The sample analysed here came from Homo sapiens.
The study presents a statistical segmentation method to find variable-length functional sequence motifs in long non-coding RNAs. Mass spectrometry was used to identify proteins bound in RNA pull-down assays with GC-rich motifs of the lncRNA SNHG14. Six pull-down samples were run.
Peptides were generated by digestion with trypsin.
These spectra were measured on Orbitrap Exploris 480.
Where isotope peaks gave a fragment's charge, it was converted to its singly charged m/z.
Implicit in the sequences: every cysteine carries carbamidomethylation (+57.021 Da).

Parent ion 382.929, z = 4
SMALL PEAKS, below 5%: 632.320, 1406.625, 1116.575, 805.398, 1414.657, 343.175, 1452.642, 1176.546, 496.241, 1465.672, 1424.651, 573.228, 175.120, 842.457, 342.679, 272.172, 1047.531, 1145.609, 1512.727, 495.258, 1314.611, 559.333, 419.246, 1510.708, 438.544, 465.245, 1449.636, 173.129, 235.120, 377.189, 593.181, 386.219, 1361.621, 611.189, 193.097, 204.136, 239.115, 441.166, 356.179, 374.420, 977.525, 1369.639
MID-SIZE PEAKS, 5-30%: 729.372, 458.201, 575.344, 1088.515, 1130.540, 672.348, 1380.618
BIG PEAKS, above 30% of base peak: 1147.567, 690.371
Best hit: unassigned
Measured neutral mass: 1527.687 Da